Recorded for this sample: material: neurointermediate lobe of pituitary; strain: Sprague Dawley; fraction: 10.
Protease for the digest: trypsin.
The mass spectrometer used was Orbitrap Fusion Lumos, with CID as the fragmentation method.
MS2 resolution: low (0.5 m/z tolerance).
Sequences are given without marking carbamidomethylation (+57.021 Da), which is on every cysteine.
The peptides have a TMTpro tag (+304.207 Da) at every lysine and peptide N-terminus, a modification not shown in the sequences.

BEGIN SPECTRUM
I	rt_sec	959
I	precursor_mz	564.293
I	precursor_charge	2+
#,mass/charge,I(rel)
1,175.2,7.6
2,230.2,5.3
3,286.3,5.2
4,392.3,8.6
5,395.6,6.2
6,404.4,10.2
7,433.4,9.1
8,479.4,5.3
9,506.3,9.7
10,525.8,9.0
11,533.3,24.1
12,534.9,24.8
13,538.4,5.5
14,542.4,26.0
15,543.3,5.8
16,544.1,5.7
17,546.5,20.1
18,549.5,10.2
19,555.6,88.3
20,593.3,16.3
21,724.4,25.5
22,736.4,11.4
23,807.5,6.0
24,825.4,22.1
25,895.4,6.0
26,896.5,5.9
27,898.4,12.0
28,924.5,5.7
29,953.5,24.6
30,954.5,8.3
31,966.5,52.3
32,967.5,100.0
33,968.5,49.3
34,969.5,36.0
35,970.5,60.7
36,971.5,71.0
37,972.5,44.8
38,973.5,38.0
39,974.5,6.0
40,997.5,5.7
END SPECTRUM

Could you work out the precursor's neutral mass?
Take the m/z, subtract 1.00728, multiply what remains by 2, and you get 1126.571 Da.

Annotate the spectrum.
- 175.2: y1
- 404.4: y3
- 736.4: y6
- 392.3: b1
- 479.4: b2
- 593.3: b3
- 724.4: b4
- 825.4: b5
- 953.5: b6
- 286.3: y2-17
- 807.5: b5-18
- 555.6: precursor-18^2+
- 954.5: b6 isotope

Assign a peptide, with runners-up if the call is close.
1) SSNMTQR (confidence 99%)

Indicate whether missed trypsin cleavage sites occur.
No missed sites.

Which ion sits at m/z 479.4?
m/z 479.4 is identified as b2, representing the first 2 residues (SS), charge 1+.